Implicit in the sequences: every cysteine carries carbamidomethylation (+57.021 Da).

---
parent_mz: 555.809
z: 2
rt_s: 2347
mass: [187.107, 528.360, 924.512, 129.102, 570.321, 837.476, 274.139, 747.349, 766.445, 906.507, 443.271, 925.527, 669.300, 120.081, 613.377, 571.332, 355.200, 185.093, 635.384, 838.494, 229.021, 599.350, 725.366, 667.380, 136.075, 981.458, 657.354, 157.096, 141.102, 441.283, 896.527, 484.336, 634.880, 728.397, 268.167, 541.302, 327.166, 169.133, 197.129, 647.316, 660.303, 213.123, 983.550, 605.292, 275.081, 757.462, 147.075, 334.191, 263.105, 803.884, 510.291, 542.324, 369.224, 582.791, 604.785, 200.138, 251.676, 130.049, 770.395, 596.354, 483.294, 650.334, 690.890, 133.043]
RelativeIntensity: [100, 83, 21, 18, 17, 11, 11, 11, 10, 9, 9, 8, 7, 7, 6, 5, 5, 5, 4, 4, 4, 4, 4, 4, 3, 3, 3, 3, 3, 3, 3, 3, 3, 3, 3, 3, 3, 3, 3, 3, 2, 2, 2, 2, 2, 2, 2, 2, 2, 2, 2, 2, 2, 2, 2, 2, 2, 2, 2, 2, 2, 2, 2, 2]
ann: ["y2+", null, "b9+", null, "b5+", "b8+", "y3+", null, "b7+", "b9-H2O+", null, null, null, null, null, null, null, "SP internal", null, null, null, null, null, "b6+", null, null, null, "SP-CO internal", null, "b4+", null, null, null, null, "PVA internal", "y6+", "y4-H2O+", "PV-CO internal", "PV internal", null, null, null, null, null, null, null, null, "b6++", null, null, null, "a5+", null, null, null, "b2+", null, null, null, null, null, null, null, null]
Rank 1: KAQLEPVASPA
Confidence: 0.99
PTMs: none; Chemical formula: C49H83N13O16; Calculated monoisotopic mass: 1109.6081 Da; Bonds covered: 7 of 10; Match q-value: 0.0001; Taxon: Homo sapiens; Measured neutral mass: 1109.603 Da

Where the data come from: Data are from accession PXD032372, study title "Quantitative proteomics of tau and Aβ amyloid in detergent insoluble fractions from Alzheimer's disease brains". Derived from Homo sapiens. Sample conditions: material: frontal cortex; clinical group: Alzheimer's disease. Proteolytic enzyme: Lys-N. Instrument: Orbitrap Eclipse, HCD.